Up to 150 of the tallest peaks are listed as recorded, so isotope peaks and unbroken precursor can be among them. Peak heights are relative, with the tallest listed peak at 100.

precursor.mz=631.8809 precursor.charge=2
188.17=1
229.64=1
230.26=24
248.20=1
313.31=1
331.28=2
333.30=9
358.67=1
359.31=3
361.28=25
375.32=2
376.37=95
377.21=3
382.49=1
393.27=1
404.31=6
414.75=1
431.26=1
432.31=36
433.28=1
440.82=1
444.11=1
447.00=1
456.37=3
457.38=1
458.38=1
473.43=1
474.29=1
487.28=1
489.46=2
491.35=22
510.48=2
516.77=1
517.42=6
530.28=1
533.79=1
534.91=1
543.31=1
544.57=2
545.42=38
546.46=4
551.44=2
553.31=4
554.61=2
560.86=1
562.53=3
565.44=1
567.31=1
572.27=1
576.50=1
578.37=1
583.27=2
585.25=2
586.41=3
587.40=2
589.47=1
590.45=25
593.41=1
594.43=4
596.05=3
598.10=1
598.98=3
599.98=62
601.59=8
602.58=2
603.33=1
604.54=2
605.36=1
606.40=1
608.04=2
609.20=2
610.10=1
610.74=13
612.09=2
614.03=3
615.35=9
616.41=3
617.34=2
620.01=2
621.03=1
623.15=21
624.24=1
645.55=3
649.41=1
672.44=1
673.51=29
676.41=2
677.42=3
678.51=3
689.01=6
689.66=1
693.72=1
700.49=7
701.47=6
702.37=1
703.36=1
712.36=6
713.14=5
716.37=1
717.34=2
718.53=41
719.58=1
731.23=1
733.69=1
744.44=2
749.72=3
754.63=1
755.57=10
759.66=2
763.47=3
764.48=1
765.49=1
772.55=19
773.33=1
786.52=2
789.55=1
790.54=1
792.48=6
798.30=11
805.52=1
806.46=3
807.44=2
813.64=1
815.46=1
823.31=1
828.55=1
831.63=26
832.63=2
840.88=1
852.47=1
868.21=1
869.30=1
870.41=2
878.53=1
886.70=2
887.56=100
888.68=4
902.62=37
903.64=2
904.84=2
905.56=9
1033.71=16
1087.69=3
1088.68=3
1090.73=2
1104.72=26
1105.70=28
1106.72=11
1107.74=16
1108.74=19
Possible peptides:
1. (+229.16)-MAIQVDK(+229.16) (0.99)
Mods: a TMT 6/10/11-plex tag on the N-terminus and a TMT 6/10/11-plex tag on K7
Monoisotopic mass: 1261.7470 Da
Precursor mass error: +0.2 ppm
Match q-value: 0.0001
Protein's organism: Homo sapiens
Stretches of unproven order: none
Peak annotations: 333.30 = a1; 359.31 = y1-NH3; 361.28 = b1; 376.37 = y1; 377.21 = y1 iso1; 404.31 = a2; 432.31 = b2; 433.28 = b2 iso1; 491.35 = y2; 517.42 = a3; 545.42 = b3; 546.46 = b3 iso1; 590.45 = y3; 623.15 = parent-H2O++; 673.51 = b4; 700.49 = y4-H2O; 718.53 = y4; 719.58 = y4 iso1; 755.57 = b5-NH3; 772.55 = b5; 831.63 = y5; 832.63 = y5 iso1; 887.56 = b6; 888.68 = b6 iso1; 902.62 = y6; 903.64 = y6 iso1

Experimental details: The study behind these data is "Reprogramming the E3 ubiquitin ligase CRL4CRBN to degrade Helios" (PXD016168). The analysed material came from Homo sapiens. Sample conditions: run type: fraction series; strain: Jurkat; material: cells; health: T-cell acute lymphoblastic leukemia cell line; time: 4 hours; tmt channels: vehicle (DMSO) x3, ALV1 1 µM, ALV2 1 µM; fraction: 21. Protease: trypsin. MS2 spectra: CID, acquired on Orbitrap Fusion Lumos. Fragment masses are of low resolution, good to about 0.5 m/z.